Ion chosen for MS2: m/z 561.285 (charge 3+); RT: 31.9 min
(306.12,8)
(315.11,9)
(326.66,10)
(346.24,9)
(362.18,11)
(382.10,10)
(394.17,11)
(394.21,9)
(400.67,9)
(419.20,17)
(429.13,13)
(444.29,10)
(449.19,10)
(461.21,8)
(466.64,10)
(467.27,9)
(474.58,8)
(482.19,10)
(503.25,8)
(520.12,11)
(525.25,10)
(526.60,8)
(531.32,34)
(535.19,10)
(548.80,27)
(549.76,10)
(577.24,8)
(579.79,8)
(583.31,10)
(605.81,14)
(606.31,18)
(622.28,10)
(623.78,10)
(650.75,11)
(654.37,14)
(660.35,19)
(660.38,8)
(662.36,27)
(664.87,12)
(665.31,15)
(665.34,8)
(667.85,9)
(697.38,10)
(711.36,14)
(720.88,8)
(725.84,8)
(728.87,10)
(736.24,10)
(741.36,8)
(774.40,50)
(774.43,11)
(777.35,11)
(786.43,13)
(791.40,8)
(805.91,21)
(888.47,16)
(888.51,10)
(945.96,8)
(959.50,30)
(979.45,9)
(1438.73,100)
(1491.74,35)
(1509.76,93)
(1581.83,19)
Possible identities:
1) ATADLNHALN(+0.98)ESVAVR	0.45
Fragment ions:
(306.12,8) <n/a>
(315.11,9) <n/a>
(326.66,10) <n/a>
(346.24,9) <n/a>
(362.18,11) <b7++>
(382.10,10) <n/a>
(394.17,11) <n/a>
(394.21,9) <n/a>
(400.67,9) <n/a>
(419.20,17) <n/a>
(429.13,13) <n/a>
(444.29,10) <y4>
(449.19,10) <n/a>
(461.21,8) <n/a>
(466.64,10) <n/a>
(467.27,9) <n/a>
(474.58,8) <n/a>
(482.19,10) <n/a>
(503.25,8) <n/a>
(520.12,11) <n/a>
(525.25,10) <n/a>
(526.60,8) <n/a>
(531.32,34) <y5>
(535.19,10) <n/a>
(548.80,27) <y10++>
(549.76,10) <n/a>
(577.24,8) <n/a>
(579.79,8) <n/a>
(583.31,10) <n/a>
(605.81,14) <y11++>
(606.31,18) <y11++ isotope>
(622.28,10) <n/a>
(623.78,10) <n/a>
(650.75,11) <n/a>
(654.37,14) <n/a>
(660.35,19) <n/a>
(660.38,8) <y6>
(662.36,27) <y12++>
(664.87,12) <n/a>
(665.31,15) <n/a>
(665.34,8) <n/a>
(667.85,9) <n/a>
(697.38,10) <n/a>
(711.36,14) <y13-NH3++>
(720.88,8) <n/a>
(725.84,8) <n/a>
(728.87,10) <n/a>
(736.24,10) <n/a>
(741.36,8) <n/a>
(774.40,50) <n/a>
(774.43,11) <n/a>
(777.35,11) <b8-NH3>
(786.43,13) <n/a>
(791.40,8) <n/a>
(805.91,21) <y15++>
(888.47,16) <y8>
(888.51,10) <n/a>
(945.96,8) <n/a>
(959.50,30) <y9>
(979.45,9) <n/a>
(1438.73,100) <y13>
(1491.74,35) <y14-H2O>
(1509.76,93) <y14>
(1581.83,19) <n/a>

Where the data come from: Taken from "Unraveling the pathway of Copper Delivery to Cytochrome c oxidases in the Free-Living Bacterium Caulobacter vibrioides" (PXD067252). The sample was obtained from Caulobacter vibrioides NA1000. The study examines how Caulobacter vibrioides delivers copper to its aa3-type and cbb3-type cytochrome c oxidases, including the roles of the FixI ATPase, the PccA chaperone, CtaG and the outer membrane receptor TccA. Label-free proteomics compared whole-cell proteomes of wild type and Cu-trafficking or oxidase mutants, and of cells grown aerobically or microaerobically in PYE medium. Recorded for this sample: strain: NA1000; material: whole cells. The protein sample was treated with trypsin for digestion. Run on timsTOF Pro.